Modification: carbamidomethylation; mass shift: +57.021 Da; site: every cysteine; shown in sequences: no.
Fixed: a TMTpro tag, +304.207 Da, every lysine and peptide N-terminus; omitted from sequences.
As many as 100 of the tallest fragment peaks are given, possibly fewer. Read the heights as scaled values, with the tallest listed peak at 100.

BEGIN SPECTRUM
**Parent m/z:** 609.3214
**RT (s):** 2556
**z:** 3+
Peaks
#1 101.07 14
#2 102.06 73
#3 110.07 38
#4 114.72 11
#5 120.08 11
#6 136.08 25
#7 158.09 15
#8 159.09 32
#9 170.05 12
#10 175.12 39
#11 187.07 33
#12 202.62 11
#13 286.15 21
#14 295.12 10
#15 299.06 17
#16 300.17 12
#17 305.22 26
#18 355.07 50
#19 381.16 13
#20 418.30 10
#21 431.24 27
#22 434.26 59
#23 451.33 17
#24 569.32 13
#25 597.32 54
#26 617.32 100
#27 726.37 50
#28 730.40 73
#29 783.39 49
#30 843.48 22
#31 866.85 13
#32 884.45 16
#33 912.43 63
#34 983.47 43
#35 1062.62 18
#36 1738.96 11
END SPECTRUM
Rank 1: EYEGEAILWQQR (prob. 0.99)
PTMs: only the fixed ones
Formula: C76[13C]7H125N19[15N]2O25
Error: +5.1 ppm
Share of listed intensity explained: 77%
Cleavages seen: 10 of 11
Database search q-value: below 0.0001
Source protein: Protein phosphatase 1 regulatory inhibitor subunit 16B (Ppp1r16b, Q8VHQ3)
Taxon: Mus musculus
Precursor neutral mass: 1824.942 Da
Order not fixed by the main ion series: none
Interpreted peaks: 101.07: imm Q; 102.06: imm E; 136.08: imm Y; 158.09: y1-NH3; 159.09: imm W; 175.12: y1; 187.07: internal-EG; 286.15: y2-NH3; 300.17: internal-LW; 305.22: intact tag; 431.24: y3; 434.26: b1; 569.32: a2; 597.32: b2; 617.32: y4; 726.37: b3; 730.40: y5; 783.39: b4; 843.48: y6; 912.43: b5; 983.47: b6

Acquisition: Derived from Mus musculus. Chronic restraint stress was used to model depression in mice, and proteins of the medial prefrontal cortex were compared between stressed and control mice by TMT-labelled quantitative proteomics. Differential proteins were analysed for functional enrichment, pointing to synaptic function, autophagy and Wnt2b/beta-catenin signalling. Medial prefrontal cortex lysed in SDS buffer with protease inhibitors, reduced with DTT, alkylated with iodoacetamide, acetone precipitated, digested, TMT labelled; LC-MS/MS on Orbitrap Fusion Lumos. Sample details: material: medial prefrontal cortex. Protein cleavage by trypsin. Mass spectrometer: Orbitrap Fusion Lumos.